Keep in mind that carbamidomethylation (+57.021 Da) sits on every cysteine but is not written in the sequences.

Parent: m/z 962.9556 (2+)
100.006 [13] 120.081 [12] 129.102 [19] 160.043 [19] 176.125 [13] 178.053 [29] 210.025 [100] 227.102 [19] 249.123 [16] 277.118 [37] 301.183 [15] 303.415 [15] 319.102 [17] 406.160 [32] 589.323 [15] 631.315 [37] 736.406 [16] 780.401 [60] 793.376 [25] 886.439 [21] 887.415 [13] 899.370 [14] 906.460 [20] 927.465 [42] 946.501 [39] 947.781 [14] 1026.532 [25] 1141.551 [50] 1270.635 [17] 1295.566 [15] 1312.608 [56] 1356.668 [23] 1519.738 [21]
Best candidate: FEEYSKDVFPEHLER
Assignment confidence: confident
Mods: none
Chemical formula: C88H125N21O28
Calculated monoisotopic mass: 1923.9003 Da
Precursor mass error: -1.9 ppm
Share of listed intensity explained: 38%
Bonds covered: 7 of 14
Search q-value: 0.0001
Measured neutral mass: 1923.897 Da
Stretches of unproven order: F1-E2, S5-K6, P10-R15
Annotated peaks: 780.401: y6, 927.465: y7, 1026.532: y8, 1141.551: y9, 1356.668: y11, 1519.738: y12, 277.118: b2, 406.160: b3, 899.370: b7, 249.123: a2, 120.081: F immonium

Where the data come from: Enzyme: trypsin. Data were collected with HCD fragmentation on Q Exactive.